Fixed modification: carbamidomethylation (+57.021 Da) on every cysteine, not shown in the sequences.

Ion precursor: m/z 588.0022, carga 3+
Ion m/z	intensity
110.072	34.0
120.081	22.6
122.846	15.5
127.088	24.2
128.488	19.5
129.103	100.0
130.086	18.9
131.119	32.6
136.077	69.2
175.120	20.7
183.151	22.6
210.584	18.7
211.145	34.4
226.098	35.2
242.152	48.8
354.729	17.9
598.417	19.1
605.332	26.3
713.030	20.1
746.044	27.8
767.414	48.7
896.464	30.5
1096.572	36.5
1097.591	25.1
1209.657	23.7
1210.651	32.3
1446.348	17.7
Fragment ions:
* 175.120 = y1 +R
* 767.414 = y7
* 896.464 = y8 +E
* 1096.572 = y10 +SI
* 1209.657 = y11 +I
* 605.332 = y11^2
* 242.152 = b2 +LQ
* 110.072 = imm H
* 1210.651 = y11+i
Sequence: LQTPIISIEPHSTAVR (confidence 90%)
Mods: none; Calculated mass: 1760.9785 Da; Matched intensity: 36%; Bonds covered: 6 of 15; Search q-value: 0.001; Source protein: Basement membrane-specific heparan sulfate proteoglycan core protein isoform X1 (HSPG2, A0ABM5EK37); Taxon: Pogona vitticeps

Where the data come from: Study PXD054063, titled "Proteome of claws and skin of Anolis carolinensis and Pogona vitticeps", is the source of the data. The study covers Anolis carolinensis and Pogona vitticeps. Conditions of this sample: material: back skin. The peptides result from digestion with trypsin. Which instrument and fragmentation? Orbitrap Exploris 480 and HCD.